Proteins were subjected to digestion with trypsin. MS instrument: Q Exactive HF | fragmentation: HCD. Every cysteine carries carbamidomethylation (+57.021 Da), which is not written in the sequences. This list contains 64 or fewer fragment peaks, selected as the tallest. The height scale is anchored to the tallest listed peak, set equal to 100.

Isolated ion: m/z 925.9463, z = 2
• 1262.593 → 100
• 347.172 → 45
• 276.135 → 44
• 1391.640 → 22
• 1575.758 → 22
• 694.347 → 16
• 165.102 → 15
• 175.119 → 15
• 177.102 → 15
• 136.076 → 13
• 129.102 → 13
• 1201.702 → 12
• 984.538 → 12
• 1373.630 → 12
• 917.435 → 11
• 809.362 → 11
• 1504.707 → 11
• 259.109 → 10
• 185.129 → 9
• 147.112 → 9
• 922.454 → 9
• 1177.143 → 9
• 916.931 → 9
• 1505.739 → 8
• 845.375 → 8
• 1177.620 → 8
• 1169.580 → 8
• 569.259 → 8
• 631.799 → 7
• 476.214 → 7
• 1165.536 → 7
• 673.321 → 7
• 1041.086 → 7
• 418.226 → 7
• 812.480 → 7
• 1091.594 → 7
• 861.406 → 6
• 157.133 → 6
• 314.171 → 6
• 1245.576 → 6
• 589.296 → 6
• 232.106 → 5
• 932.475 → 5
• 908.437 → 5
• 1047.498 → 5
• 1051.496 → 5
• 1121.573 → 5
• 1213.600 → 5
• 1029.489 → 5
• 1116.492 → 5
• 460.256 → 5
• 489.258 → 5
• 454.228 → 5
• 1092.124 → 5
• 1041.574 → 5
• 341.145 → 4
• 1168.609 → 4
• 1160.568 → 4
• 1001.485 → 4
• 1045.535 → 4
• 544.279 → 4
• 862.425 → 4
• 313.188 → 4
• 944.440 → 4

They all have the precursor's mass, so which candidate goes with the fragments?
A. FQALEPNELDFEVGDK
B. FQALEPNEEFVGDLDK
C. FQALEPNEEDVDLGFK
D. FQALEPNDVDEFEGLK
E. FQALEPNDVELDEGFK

A, peptide FQALEPNELDFEVGDK.

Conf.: 0.99
Ion assignments: 147.112 y(1)+ | 418.226 y(4)+ | 694.347 y(6)+ | 809.362 y(7)+ | 922.454 y(8)+ | 1051.496 y(9)+ | 1165.536 y(10)+ | 1262.593 y(11)+ | 631.799 y(11)++ | 1391.640 y(12)+ | 1504.707 y(13)+ | 1575.758 y(14)+ | 276.135 b(2)+ | 347.172 b(3)+ | 460.256 b(4)+ | 589.296 b(5)+ | 129.102 y(1)-H2O+ | 1245.576 y(11)-NH3+ | 1373.630 y(12)-H2O+ | 259.109 b(2)-NH3+ | 916.931 precursor-H2O++ | 917.435 precursor-NH3++ | 157.133 AL-CO internal | 185.129 AL internal | 313.188 QAL internal | 314.171 ALE internal | 341.145 EPN internal | 454.228 LEPN internal | 569.259 PNELD internal